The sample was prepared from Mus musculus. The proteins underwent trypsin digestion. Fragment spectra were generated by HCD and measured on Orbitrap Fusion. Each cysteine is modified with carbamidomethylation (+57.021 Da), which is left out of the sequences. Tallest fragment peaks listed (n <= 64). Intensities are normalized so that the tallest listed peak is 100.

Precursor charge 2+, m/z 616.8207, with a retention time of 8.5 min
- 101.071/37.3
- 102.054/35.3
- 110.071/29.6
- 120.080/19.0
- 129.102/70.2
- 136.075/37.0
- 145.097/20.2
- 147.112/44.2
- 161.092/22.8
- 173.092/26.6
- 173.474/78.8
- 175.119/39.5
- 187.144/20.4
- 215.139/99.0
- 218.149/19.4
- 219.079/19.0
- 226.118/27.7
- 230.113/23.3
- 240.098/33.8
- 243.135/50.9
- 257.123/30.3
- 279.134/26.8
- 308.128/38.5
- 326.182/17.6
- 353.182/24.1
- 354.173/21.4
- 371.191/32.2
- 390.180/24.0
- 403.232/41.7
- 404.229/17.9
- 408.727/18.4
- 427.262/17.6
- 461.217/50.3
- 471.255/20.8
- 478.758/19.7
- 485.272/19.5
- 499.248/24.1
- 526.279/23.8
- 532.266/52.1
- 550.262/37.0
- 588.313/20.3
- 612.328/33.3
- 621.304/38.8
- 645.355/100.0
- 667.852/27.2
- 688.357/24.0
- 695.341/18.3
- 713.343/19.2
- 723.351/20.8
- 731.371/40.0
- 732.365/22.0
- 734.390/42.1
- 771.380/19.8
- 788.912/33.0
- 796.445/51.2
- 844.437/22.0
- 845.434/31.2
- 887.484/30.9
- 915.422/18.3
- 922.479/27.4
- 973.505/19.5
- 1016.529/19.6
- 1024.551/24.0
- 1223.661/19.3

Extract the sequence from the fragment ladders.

The 2+ precursor ion, m/z 616.8207, has neutral mass 1231.627 Da.

Reading the y ions from the C-terminus, with water plus a proton (19.018) as the start:
y2 161.092: +142.074 = maybe A + A
y3 308.128: +147.036 = M(+15.99)
y? 550.262: +242.134 = a gap that may be E + L/I, or K + N (this step gives no order)
y? 621.304: +71.042 = A
y? 734.390: +113.086 = L/I
Subtracting the last y ion from MH+: 498.24 = a gap, not read here

b ions read from the N-terminal end; the starting point is a proton (1.007):
b2 243.135: +242.128 = a gap that may be E + L/I, or K + N (this step gives no order)
b3 371.191: +128.056 = Q
b4 499.248: +128.057 = Q
b5 612.328: +113.080 = L/I

So far the sequence reads (242.128 Da)QQLA(242.134 Da)M[+15.9949](142.074 Da), with masses in place of the unread parts. Each L may be isoleucine.

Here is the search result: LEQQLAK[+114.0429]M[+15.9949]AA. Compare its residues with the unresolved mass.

242.128 Da is LE, whose residues add up to 242.127.
242.134 Da is K[+114.0429], whose residues add up to 242.138.
142.074 Da is AA, whose residues add up to 142.074.
The whole peptide comes to 1231.623 Da, against 1231.627 measured.

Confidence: 99%
Peak identities: 101.071 imm Q, 102.054 imm E, 161.092 y2, 215.139 a2, 243.135 b2, 308.128 y3, 353.182 b3-H2O, 371.191 b3, 461.217 int AK[+114.0429]M[+15.9949], 471.255 a4, 499.248 b4, 550.262 y4, 612.328 b5, 621.304 y5, 734.390 y6, 845.434 y7-NH3